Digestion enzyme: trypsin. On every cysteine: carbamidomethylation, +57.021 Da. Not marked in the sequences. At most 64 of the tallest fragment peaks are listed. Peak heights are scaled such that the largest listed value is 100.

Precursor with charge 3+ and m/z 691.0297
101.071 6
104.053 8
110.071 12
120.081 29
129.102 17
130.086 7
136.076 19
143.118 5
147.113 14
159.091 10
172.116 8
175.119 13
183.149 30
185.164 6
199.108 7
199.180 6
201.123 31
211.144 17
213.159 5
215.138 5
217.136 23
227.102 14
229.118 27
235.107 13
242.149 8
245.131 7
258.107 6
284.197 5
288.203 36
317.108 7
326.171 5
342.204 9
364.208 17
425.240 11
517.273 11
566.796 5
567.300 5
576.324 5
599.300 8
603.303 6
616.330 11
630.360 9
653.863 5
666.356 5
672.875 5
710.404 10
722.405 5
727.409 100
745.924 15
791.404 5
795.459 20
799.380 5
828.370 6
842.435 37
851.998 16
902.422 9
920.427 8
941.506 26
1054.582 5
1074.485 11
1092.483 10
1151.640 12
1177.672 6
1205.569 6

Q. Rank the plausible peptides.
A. DLLQEYGTPIVDPINDIR
Confidence in the match: 99%
Other possibilities: none in contention

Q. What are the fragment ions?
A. 101.07 immonium Q; 136.08 immonium Y; 175.12 y1; 183.15 internal PI-CO; 185.16 internal IV-CO; 199.11 internal TP; 201.12 a2; 211.14 internal PI; 213.16 internal IV; 229.12 b2; 242.15 internal LQ; 258.11 internal QE; 288.20 y2; 326.17 internal DPI; 342.20 b3; 364.21 y6^2; 425.24 internal PIVD; 517.27 y4; 576.32 y10^2; 599.30 b5; 630.36 y5; 727.41 y6; 842.44 y7; 902.42 b8-H2O; 920.43 b8; 941.51 y8; 1054.58 y9; 1151.64 y10

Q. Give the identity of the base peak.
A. It is y6 at m/z 727.409: the last 6 residues (PINDIR), charge 1+.

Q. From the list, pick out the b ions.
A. b2, b3, b5 and b8.